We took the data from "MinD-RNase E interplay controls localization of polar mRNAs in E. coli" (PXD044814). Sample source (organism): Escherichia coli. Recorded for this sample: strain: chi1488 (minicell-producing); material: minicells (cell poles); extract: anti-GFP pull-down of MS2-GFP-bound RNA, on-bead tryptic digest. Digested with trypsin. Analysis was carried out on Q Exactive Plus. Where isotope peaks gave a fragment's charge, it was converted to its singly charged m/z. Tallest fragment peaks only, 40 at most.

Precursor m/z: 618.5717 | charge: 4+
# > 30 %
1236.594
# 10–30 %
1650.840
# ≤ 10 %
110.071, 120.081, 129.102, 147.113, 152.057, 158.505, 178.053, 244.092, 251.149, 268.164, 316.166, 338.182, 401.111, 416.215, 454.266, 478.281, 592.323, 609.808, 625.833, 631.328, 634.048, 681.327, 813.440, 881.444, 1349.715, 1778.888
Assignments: y6+ 681.327, y11++ 625.833, y12+ +V 1349.715, y15+ +DSV 1650.840, y16+ +Q 1778.888, b2+ +HI 251.149, b4+ +IN 478.281, b5+ +N 592.323, b17+++ 631.328, y16-NH3++ 881.444, b6-H2O++ 338.182, Imm-H 110.071
Ranking:
* HIINNTQDSVVNVDKLTYAGNR (90%)
Modifications: none; Formula: C105H171N33O36; Theoretical neutral mass: 2470.2564 Da; Precursor error: +0.5 ppm; Share of listed intensity explained: 25%; Bond coverage: 9 of 21; Order taken from the database: H1-I2, I3-N4, D8-V10, N12-L16, Y18-R22